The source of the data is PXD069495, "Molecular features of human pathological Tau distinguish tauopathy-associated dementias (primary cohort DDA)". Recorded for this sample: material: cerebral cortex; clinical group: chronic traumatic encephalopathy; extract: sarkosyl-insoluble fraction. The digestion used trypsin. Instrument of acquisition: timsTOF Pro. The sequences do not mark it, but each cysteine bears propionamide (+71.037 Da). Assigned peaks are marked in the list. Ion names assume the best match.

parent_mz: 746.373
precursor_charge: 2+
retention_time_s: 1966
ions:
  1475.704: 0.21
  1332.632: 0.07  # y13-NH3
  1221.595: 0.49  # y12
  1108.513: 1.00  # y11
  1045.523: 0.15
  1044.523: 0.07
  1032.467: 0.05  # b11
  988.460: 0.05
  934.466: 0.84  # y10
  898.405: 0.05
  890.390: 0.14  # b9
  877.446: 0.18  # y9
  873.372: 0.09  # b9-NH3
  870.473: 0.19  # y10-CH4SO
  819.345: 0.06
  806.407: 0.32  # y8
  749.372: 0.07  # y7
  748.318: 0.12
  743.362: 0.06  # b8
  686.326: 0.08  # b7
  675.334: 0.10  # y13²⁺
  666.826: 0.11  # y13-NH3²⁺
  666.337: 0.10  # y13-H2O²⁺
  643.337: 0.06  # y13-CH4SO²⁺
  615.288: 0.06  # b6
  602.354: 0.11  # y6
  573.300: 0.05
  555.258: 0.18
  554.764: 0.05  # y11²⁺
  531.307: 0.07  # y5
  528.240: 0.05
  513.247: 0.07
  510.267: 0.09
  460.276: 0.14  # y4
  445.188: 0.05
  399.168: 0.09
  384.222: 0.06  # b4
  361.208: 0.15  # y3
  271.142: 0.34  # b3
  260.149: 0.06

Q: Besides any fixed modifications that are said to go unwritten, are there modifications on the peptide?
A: Yes. To report: oxidation on M9.

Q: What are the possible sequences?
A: {"AAQLCGAGM(+15.99)AAVVDK": "99%"}

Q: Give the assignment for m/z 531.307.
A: m/z 531.307 is assigned as y5, that is, the last 5 residues (AVVDK), charge 1+.

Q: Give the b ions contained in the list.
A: b3, b4, b6, b7, b8, b9 and b11.